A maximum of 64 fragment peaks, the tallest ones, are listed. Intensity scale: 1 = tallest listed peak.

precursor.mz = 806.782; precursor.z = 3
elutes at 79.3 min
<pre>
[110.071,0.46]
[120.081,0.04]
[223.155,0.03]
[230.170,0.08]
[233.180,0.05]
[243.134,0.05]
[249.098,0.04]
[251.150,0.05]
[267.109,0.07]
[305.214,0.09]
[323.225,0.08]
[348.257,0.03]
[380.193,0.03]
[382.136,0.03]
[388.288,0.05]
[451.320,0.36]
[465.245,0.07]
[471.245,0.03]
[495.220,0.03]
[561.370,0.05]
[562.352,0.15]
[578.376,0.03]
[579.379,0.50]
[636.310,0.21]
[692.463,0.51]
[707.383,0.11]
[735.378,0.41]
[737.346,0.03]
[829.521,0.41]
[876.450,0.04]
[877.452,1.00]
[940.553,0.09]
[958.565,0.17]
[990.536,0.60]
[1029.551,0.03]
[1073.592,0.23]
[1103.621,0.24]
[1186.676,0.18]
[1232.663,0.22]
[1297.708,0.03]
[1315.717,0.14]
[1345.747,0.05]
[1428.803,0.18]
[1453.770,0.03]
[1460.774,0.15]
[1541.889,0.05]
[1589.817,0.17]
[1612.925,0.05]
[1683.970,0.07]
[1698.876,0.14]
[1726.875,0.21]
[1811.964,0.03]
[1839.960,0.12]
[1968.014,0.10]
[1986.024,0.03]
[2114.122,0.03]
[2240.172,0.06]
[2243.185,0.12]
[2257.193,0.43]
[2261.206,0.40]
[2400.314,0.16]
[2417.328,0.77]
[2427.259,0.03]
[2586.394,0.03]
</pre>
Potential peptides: {"[TMTpro]-C[Carbamidomethyl]GNVAAILELDEHLQK[TMTpro]": 0.99}
PTMs: a TMTpro tag on the N-terminus, carbamidomethylation on C1 and a TMTpro tag on K16
Protein: Serine/threonine-protein phosphatase 4 catalytic subunit (Ppp4c, Q5BJ92)
Protein positions: 266-281
Measured neutral mass: 2417.324 Da
Order not shown by the fragments: G2-N3
Fragment assignments:
<pre>
[110.071,0.46] (H immonium)
[120.081,0.04] (n/a)
[223.155,0.03] (int HL-CO)
[230.170,0.08] (n/a)
[233.180,0.05] (n/a)
[243.134,0.05] (int LE)
[249.098,0.04] (int EH-H2O)
[251.150,0.05] (int HL)
[267.109,0.07] (int EH)
[305.214,0.09] (tag ion)
[323.225,0.08] (n/a)
[348.257,0.03] (n/a)
[380.193,0.03] (int EHL)
[382.136,0.03] (int DEH)
[388.288,0.05] (n/a)
[451.320,0.36] (y1+)
[465.245,0.07] (b1+)
[471.245,0.03] (int LELD)
[495.220,0.03] (int LDEH)
[561.370,0.05] (y2-H2O+)
[562.352,0.15] (y2-NH3+)
[578.376,0.03] (n/a)
[579.379,0.50] (y2+)
[636.310,0.21] (b3+)
[692.463,0.51] (y3+)
[707.383,0.11] (a4+)
[735.378,0.41] (b4+)
[737.346,0.03] (n/a)
[829.521,0.41] (y4+)
[876.450,0.04] (n/a)
[877.452,1.00] (b6+)
[940.553,0.09] (y5-H2O+)
[958.565,0.17] (y5+)
[990.536,0.60] (b7+)
[1029.551,0.03] (n/a)
[1073.592,0.23] (y6+)
[1103.621,0.24] (b8+)
[1186.676,0.18] (y7+)
[1232.663,0.22] (b9+)
[1297.708,0.03] (y8-H2O+)
[1315.717,0.14] (y8+)
[1345.747,0.05] (b10+)
[1428.803,0.18] (y9+)
[1453.770,0.03] (n/a)
[1460.774,0.15] (b11+)
[1541.889,0.05] (y10+)
[1589.817,0.17] (b12+)
[1612.925,0.05] (y11+)
[1683.970,0.07] (y12+)
[1698.876,0.14] (a13+)
[1726.875,0.21] (b13+)
[1811.964,0.03] (a14+)
[1839.960,0.12] (b14+)
[1968.014,0.10] (b15+)
[1986.024,0.03] (n/a)
[2114.122,0.03] (n/a)
[2240.172,0.06] (n/a)
[2243.185,0.12] (n/a)
[2257.193,0.43] (n/a)
[2261.206,0.40] (n/a)
[2400.314,0.16] (n/a)
[2417.328,0.77] (n/a)
[2427.259,0.03] (n/a)
[2586.394,0.03] (n/a)
</pre>

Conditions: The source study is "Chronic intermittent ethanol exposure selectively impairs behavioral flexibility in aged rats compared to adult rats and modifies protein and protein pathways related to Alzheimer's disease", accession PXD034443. Sample origin: Rattus norvegicus. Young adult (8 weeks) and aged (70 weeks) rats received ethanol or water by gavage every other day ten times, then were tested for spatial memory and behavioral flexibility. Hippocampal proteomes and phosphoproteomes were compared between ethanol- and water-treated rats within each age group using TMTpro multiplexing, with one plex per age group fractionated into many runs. Sample details: material: hippocampus; time: aged (70 weeks old at start); tmt mix: ethanol gavage and water gavage rats; fraction: 2. Proteins were proteolysed with trypsin. Instrument | Q Exactive HF.